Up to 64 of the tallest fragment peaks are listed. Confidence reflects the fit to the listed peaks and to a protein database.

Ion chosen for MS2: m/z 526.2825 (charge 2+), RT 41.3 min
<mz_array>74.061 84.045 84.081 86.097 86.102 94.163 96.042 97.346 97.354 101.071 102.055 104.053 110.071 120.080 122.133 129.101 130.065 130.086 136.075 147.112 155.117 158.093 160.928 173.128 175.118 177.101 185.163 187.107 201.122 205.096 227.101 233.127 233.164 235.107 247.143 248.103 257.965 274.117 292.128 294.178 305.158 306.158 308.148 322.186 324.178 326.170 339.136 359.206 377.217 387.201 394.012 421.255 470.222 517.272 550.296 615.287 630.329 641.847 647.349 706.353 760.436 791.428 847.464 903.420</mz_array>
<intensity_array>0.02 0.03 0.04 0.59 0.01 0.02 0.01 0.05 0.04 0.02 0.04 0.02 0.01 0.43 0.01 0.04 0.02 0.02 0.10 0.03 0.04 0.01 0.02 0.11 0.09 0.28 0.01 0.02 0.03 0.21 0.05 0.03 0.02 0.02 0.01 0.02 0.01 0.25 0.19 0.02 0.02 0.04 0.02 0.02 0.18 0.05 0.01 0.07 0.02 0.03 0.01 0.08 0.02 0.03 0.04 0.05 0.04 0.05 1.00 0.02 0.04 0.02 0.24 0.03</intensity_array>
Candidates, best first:
1) GFSIPEVFR (confidence 0.99)
Mods: none; Mass error: +0.6 ppm; Share of listed intensity explained: 79%; Backbone bonds with an ion: 7 of 8; Order not shown by the fragments: G1-F2
Fragment assignments:
175.118 y1
322.186 y2
421.255 y3
550.296 y4
647.349 y5
324.178 y5++
760.436 y6
847.464 y7
205.096 b2
292.128 b3
158.093 y1-NH3
305.158 y2-NH3
274.117 b3-H2O
387.201 b4-H2O
177.101 a2
517.272 parent-H2O++
173.128 int(SI-CO)
201.122 int(SI)
227.101 int(PE)
235.107 int(FS)
247.143 int(VF)
326.170 int(PEV)
84.045 imm. E-H2O
86.097 imm. L/I
102.055 imm. E
120.080 imm. F

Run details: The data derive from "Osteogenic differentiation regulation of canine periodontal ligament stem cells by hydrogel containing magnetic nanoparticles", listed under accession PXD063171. Source species: Canis lupus lupus. Sample conditions: material: periodontal ligament stem cells. The peptides come from proteins digested with trypsin. Note that the instrument was Q Exactive.